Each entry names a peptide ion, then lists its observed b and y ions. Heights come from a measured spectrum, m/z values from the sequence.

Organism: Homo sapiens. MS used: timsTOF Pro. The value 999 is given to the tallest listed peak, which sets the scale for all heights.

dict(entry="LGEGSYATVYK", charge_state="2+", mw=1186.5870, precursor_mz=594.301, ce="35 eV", ions=[(300.1554, 232, "b3+"), (310.1761, 81, "y2+"), (357.1768, 190, "b4+"), (409.2445, 341, "y3+"), (510.2922, 360, "y4+"), (581.3293, 414, "y5+"), (744.3926, 248, "y6+"), (779.3570, 290, "b8+"), (831.4247, 112, "y7+"), (888.4462, 519, "y8+"), (1017.4888, 151, "y9+"), (1074.5103, 999, "y10+")])

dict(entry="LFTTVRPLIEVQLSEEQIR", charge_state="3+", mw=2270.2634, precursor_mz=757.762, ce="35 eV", ions=[(261.1598, 622, "b2+"), (362.2074, 341, "b3+"), (437.7351, 369, "y7++"), (501.7644, 290, "y8++"), (521.3264, 329, "b9++"), (545.3042, 396, "y4+"), (551.2986, 345, "y9++"), (585.8477, 480, "b10++"), (672.3619, 222, "y11++"), (674.3468, 325, "y5+"), (718.4246, 373, "b6+"), (755.9532, 527, "b13++"), (761.3788, 666, "y6+"), (777.4303, 151, "y13++"), (799.4692, 274, "b14++"), (815.4774, 103, "b7+"), (855.4809, 210, "y14++"), (874.4629, 999, "y7+"), (905.0151, 424, "y15++"), (928.5615, 270, "b8+"), (955.5389, 254, "y16++"), (1002.5214, 642, "y8+"), (1006.0627, 400, "y17++"), (1041.6455, 170, "b9+"), (1101.5898, 143, "y9+"), (1170.6881, 48, "b10+"), (1269.7566, 266, "b11+"), (1397.8151, 226, "b12+")])

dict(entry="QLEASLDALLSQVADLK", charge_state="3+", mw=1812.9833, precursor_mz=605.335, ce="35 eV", ions=[(260.1969, 256, "y2+"), (375.2238, 212, "y3+"), (437.2556, 478, "y8++"), (442.2296, 454, "b4+"), (446.2609, 415, "y4+"), (529.2617, 48, "b5+"), (545.3293, 999, "y5+"), (642.3457, 463, "b6+"), (673.3879, 193, "y6+"), (757.3727, 121, "b7+"), (760.4199, 449, "y7+"), (828.4098, 212, "b8+"), (873.5040, 468, "y8+"), (986.5881, 232, "y9+")])

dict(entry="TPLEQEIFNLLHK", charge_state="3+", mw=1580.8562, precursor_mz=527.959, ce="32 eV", ions=[(284.1717, 405, "y2+"), (312.1918, 517, "b3+"), (397.2558, 447, "y3+"), (510.3398, 999, "y4+"), (569.2930, 476, "b5+"), (624.3828, 552, "y5+"), (698.3356, 688, "b6+"), (718.3826, 529, "b12++"), (771.4512, 540, "y6+"), (811.4196, 306, "b7+"), (884.5353, 464, "y7+"), (958.4880, 217, "b8+"), (1013.5778, 452, "y8+")])

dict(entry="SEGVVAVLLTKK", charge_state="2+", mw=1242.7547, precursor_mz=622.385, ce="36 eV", ions=[(217.0819, 999, "b2+"), (274.1034, 473, "b3+"), (275.2078, 359, "y2+"), (373.1718, 252, "b4+"), (376.2554, 549, "y3+"), (489.3395, 686, "y4+"), (543.2773, 541, "b6+"), (602.4236, 480, "y5+"), (701.4920, 610, "y6+"), (772.5291, 633, "y7+"), (871.5975, 633, "y8+"), (970.6660, 92, "y9+"), (1027.6874, 549, "y10+")])

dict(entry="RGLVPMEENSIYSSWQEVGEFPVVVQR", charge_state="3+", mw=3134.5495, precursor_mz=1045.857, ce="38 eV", ions=[(303.1775, 966, "y2+"), (402.2459, 934, "y3+"), (426.2823, 945, "b4+"), (501.3144, 554, "y4+"), (565.3218, 98, "y10++"), (693.8724, 608, "y12++"), (697.4355, 640, "y6+"), (782.3772, 717, "b14++"), (844.5040, 532, "y7+"), (875.4169, 706, "b15++"), (939.4462, 890, "b16++"), (973.5466, 543, "y8+"), (1003.9675, 879, "b17++"), (1030.5680, 847, "y9+"), (1053.5017, 825, "b18++"), (1055.5338, 250, "y18++"), (1113.5358, 912, "b10+"), (1129.6365, 456, "y10+"), (1146.5337, 999, "b20++"), (1220.0679, 706, "b21++"), (1258.6790, 793, "y11+"), (1386.7375, 98, "y12+"), (1476.7151, 630, "b13+")])

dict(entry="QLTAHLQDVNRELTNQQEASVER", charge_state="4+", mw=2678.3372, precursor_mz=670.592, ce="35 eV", ions=[(403.2299, 636, "y3+"), (490.2620, 767, "y4+"), (561.2991, 999, "y5+"), (690.3417, 626, "y6+"), (792.4363, 696, "b7+"), (818.4003, 747, "y7+"), (931.4794, 818, "b16++")])